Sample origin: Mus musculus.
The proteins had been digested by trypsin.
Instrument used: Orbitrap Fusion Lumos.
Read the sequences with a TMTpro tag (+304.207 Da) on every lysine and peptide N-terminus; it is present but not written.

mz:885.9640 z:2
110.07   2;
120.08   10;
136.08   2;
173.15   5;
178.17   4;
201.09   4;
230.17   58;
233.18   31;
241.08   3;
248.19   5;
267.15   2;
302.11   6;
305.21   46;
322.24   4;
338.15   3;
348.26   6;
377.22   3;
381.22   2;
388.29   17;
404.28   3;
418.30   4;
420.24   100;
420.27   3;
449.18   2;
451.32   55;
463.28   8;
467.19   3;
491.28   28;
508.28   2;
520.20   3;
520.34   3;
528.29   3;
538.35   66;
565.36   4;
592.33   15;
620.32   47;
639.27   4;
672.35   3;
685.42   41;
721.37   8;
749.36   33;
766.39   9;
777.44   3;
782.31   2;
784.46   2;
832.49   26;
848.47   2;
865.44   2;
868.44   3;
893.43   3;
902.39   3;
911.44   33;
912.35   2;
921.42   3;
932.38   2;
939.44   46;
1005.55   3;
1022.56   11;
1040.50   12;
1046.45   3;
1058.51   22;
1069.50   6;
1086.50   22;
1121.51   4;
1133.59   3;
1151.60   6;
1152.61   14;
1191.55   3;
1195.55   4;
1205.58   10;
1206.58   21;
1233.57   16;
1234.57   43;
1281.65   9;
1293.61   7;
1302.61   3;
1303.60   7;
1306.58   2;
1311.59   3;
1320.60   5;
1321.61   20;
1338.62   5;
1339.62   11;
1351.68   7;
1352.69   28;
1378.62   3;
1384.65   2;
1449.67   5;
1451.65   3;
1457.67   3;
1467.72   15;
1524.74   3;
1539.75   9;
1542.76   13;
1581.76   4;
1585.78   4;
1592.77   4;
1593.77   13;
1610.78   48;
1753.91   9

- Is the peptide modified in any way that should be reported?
  Yes, it carries oxidation to kynurenine on W5.

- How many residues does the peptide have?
  Peptide length = 9 residues.

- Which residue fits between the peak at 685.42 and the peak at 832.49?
  The gap equals 147.07 and corresponds to phenylalanine (F), which has a residue mass of 147.07.

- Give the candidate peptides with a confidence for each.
  DAEEW[+3.9949]FFSK
Probability correct: 90%

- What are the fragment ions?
  Imm-F: 120.08
AE internal: 201.09
tag ion: 305.21
W[+3.9949]F internal: 338.15
b1: 420.24
EW[+3.9949]F-H2O internal: 449.18
y1: 451.32
a2: 463.28
EW[+3.9949]F internal: 467.19
b2: 491.28
AEEW[+3.9949] internal: 520.20
y2-H2O: 520.34
y2: 538.35
a3: 592.33
b3: 620.32
y3: 685.42
a4: 721.37
b4: 749.36
y4: 832.49
a5: 911.44
b5-H2O: 921.42
b5: 939.44
y5: 1022.56
a6: 1058.51
b6: 1086.50
y6-H2O: 1133.59
y6: 1151.60
a7: 1205.58
b7: 1233.57
b8: 1320.60
y8: 1351.68

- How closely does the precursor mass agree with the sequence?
  With a calculated m/z of 885.9633, the error comes to +0.7 ppm.

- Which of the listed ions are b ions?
  b1, b2, b3, b4, b5, b6, b7 and b8.

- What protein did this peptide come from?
  Keratin, type I cytoskeletal 14 (Krt14, Q61781), residues 307 to 315.